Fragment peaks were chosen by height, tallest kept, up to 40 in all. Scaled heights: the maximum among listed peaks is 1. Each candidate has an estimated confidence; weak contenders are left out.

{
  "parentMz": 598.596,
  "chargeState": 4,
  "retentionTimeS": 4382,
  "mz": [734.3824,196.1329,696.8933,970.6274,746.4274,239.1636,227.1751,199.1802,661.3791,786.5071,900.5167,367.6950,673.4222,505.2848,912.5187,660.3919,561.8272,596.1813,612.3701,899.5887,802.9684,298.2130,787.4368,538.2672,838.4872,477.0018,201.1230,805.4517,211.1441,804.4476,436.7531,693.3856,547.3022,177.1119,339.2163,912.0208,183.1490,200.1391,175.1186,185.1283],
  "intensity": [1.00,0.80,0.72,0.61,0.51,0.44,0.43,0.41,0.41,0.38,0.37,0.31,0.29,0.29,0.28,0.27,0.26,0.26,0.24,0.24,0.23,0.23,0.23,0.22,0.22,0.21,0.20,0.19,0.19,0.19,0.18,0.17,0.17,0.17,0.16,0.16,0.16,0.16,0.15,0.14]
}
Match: KTEPIFALVAQALHATNVRVGR, almost certain, 99%
Molecular formula: C107H179N33O29
Intensity explained: 39%
Backbone bonds with an ion: 11 of 21
Source protein: LD24073p (Tmx3, Q961B9)
Species: Drosophila melanogaster
Measured neutral mass: 2390.355 Da
Order not fixed by the main ion series: K1-I5, Q11-A12, A15-N17, V18-G21
Peaks accounted for:
| m/z | ion |
|---|---|
| 175.12 | y1 |
| 196.13 | y5(3+) |
| 436.75 | y8(2+) |
| 505.28 | y9(2+) |
| 561.83 | y10(2+) |
| 661.38 | y12(2+) |
| 696.89 | y13(2+) |
| 746.43 | y14(2+) |
| 787.44 | b7 |
| 802.97 | y15(2+) |
| 838.49 | y16(2+) |
| 900.52 | b8 |
| 912.02 | y17(2+) |
| 912.52 | y17(2+) isotope |

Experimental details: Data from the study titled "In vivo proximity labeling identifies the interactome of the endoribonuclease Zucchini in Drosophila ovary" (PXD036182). Material from Drosophila melanogaster was analysed. Experimental condition: material: ovary; genotype: transgenic Zucchini-TurboID; treatment: bait: Zucchini-TurboID; extract: streptavidin-enriched biotinylated peptides. The proteins were cleaved with trypsin. The peptide ions were fragmented by HCD; the mass spectrometer was Orbitrap Eclipse.